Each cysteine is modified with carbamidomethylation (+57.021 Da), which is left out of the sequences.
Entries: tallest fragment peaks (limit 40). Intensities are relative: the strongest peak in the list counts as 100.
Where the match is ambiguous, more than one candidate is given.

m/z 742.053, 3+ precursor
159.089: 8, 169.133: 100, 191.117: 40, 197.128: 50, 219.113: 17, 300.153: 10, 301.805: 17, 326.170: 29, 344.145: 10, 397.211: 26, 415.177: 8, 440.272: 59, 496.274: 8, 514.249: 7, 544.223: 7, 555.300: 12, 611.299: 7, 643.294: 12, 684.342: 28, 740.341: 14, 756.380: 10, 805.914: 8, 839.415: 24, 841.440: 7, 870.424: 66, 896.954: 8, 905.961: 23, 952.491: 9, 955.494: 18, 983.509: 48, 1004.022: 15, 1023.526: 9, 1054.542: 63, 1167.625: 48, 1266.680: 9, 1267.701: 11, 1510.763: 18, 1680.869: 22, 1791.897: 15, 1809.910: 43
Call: FAPVEAVDEVIALWEDHRK (prob. 99%)
Elemental formula: C102H154N26O30
Theoretical neutral mass: 2223.1324 Da
Cleavages seen: 11 of 18
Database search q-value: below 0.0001
Species: Sordaria macrospora
Neutral mass: 2223.137 Da
Assignments: 440.272: y3, 555.300: y4, 684.342: y5, 870.424: y6, 983.509: y7, 1054.542: y8, 1167.625: y9, 1510.763: y12, 1680.869: y14, 1809.910: y15, 219.113: b2, 1791.897: y15-H2O, 896.954: y15-NH3^2, 191.117: a2, 169.133: internal PV-CO, 197.128: internal PV, 300.153: internal VEA, 326.170: internal PVE, 344.145: internal VDE, 397.211: internal APVE, 496.274: internal PVEAV, 611.299: internal PVEAVD, 159.089: imm W

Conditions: The sample was prepared from Sordaria macrospora. Experimental condition: strain: R19027 (wild type); genotype: wild type; genome: PRJNA391581; material: mycelium; time: 7 days; medium: BMM liquid medium; method: trypsin digestion, pH 8. The digest was prepared with trypsin.